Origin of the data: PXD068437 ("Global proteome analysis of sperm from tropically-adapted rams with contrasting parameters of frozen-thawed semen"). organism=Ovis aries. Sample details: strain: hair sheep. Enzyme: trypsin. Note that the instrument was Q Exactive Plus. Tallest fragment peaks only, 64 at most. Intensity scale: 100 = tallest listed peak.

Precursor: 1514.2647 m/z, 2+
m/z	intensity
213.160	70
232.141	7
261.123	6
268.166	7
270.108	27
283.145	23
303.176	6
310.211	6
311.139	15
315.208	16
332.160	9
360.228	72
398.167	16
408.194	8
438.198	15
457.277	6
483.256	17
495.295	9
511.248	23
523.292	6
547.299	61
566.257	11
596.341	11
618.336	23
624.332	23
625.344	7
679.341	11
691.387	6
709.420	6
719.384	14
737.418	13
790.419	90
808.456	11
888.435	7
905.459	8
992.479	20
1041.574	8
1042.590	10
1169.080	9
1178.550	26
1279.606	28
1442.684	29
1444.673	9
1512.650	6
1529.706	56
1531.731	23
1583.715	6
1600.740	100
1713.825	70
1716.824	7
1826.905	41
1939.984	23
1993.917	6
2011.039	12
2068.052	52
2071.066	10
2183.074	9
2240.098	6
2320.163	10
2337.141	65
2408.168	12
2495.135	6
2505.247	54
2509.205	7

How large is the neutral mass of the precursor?
3026.515 Da, where the mass equals 2 times (m/z − 1.00728).

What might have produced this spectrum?
VIFYPAPGDGALLLASYTWSDATAPFAGR
Certainty: very strong
Alternative assignments: none in contention

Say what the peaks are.
213.160 = b2+; 232.141 = y2+; 261.123 = internal YP; 270.108 = internal PGD; 283.145 = internal FY-CO; 303.176 = y3+; 311.139 = internal FY; 332.160 = internal YPA; 360.228 = b3+; 398.167 = internal PGDGA; 408.194 = internal FYP; 438.198 = internal PAPGD; 495.295 = a4+; 511.248 = internal PGDGAL; 523.292 = b4+; 547.299 = y5+; 618.336 = y6+; 691.387 = b6+; 719.384 = y7+; 790.419 = y8+; 992.479 = y10+; 1169.080 = y23++; 1178.550 = y11+; 1279.606 = y12+; 1529.706 = y14+; 1583.715 = y15-NH3+; 1600.740 = y15+; 1713.825 = y16+; 1826.905 = y17+; 1939.984 = y18+; 2011.039 = y19+; 2068.052 = y20+; 2183.074 = y21+; 2240.098 = y22+; 2337.141 = y23+; 2408.168 = y24+; 2505.247 = y25+

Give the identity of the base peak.
m/z 1600.740 is labelled y15+, which refers to the last 15 residues (ASYTWSDATAPFAGR), charge 1+.